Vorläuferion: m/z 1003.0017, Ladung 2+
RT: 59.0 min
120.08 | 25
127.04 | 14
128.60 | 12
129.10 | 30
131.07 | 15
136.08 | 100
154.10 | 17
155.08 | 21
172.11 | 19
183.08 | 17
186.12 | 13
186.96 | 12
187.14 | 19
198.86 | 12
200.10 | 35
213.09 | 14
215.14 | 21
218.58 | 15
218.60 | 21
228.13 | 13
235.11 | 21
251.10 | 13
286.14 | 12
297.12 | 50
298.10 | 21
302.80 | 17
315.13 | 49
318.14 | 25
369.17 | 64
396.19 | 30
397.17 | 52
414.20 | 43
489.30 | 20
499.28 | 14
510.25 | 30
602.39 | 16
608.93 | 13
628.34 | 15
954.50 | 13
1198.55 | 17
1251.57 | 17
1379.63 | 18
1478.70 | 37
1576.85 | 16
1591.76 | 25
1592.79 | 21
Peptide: QADVIVQAIRQEEIDDY (0.85)
Elemental formula: C86H137N23O32 | Bonds covered: 6 of 16 | Observed mass: 2003.989 Da | Peptide ends: one end was not made by the enzyme
Explained peaks:
136.08  Imm-Y
172.11  a2
183.08  b2-NH3
200.10  b2
228.13  internal-VQ
297.12  b3-H2O
298.10  b3-NH3
315.13  b3
396.19  b4-H2O
397.17  b4-NH3
414.20  b4
510.25  b5-NH3
1251.57  y10
1379.63  y11
1478.70  y12
1576.85  b14-NH3
1591.76  y13

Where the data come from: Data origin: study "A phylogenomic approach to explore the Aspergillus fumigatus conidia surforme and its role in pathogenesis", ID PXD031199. Conditions of this sample: material: conidial surface peptides (trypsin shaving); medium: potato dextrose agar. Proteins were proteolysed with trypsin. The mass spectrometer was Q Exactive HF.